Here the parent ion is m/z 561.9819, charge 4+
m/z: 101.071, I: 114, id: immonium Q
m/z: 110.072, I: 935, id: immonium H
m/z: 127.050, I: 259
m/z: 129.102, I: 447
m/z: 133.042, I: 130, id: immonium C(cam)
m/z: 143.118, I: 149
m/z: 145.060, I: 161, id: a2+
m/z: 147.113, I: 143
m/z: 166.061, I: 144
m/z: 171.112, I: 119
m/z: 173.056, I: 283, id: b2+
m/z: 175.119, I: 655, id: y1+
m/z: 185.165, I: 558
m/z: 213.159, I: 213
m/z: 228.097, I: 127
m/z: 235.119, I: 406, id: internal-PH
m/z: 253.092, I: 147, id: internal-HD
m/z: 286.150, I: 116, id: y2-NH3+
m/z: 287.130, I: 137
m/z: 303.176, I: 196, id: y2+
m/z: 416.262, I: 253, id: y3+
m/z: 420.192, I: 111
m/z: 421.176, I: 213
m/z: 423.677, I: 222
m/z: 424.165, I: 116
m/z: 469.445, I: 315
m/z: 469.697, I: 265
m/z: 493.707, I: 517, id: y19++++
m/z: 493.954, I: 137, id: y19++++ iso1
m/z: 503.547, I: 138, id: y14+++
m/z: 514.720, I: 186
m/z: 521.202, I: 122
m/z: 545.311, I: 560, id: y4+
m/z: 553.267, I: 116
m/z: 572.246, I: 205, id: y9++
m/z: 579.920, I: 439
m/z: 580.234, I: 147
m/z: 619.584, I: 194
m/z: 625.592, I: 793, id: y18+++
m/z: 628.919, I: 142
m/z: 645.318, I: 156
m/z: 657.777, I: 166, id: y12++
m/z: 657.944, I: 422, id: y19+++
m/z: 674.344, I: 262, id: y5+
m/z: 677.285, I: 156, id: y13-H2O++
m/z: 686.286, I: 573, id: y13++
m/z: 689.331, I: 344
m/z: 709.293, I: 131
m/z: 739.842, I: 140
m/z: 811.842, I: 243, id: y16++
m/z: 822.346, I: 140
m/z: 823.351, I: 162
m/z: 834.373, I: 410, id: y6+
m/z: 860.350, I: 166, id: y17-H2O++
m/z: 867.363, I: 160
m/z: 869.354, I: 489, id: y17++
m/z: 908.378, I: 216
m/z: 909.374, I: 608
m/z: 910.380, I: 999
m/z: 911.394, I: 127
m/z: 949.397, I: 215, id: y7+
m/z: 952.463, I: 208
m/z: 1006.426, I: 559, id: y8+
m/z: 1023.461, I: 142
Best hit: GDTPHDGGHGGGGHGDC[+57.0215]EELQR
Confidence: very strong
Modified residues: carbamidomethylation on C17; Calculated monoisotopic mass: 2243.8999 Da; Precursor error: -0.6 ppm; Matched intensity: 53%; Bond coverage: 17 of 21; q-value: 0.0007; Protein: Electrogenic sodium bicarbonate cotransporter 1 (Slc4a4, O88343); Precursor neutral mass: 2243.898 Da

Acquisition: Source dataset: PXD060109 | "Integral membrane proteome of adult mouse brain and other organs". Derived from Mus musculus. Sample details: genotype: wild type; material: kidney; extract: integral membrane fraction (carbonate-extracted); time: adult. The digesting enzyme was trypsin.